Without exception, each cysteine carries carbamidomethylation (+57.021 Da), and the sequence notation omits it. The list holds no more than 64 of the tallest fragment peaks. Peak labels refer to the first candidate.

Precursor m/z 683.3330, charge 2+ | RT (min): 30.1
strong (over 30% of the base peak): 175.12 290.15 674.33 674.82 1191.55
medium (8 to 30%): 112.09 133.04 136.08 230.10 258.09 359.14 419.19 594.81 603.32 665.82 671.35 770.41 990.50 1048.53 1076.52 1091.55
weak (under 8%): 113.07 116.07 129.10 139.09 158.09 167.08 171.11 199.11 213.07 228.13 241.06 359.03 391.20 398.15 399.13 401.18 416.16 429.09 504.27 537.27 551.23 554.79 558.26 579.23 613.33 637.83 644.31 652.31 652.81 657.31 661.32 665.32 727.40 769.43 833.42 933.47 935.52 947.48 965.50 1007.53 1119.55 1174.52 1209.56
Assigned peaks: [(175.12, "y1 +R"), (290.15, "y2 +D"), (419.19, "y3 +E"), (1007.53, "y8"), (504.27, "y8^2"), (554.79, "y9^2 +T"), (603.32, "y10^2 +P"), (258.09, "b2 +CP"), (359.14, "b3 +T"), (416.16, "b4 +G"), (579.23, "b5 +Y"), (947.48, "b8 +VLR"), (1076.52, "b9 +E"), (1191.55, "b10 +D"), (158.09, "y1-NH3"), (401.18, "y3-H2O"), (558.26, "y4-NH3"), (671.35, "y5-NH3"), (769.43, "y6-H2O"), (770.41, "y6-NH3"), (933.47, "y7-NH3"), (990.50, "y8-NH3"), (1091.55, "y9-NH3"), (594.81, "y10-NH3^2"), (398.15, "b4-H2O"), (1174.52, "b10-NH3"), (133.04, "a1"), (230.10, "a2"), (551.23, "a5"), (674.33, "precursor-H2O^2"), (674.82, "precursor-NH3^2"), (171.11, "PT-CO internal"), (199.11, "PT internal"), (112.09, "R-NH3 immonium"), (136.08, "Y immonium")]
Possible sequences:
#1 CPTGYVLREDR	99%
Mods: only the fixed ones; Molecular formula: C57H92N18O19S; Mass error: +0.6 ppm; Share of listed intensity explained: 79%; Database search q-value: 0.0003; Neutral mass: 1364.651 Da; Stretches of unproven order: V6-R8

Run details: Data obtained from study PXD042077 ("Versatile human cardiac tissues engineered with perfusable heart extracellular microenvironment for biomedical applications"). This sample is of Sus scrofa domesticus origin. Proteins were digested with trypsin. Spectra were acquired by HCD fragmentation; the instrument was Q Exactive HF.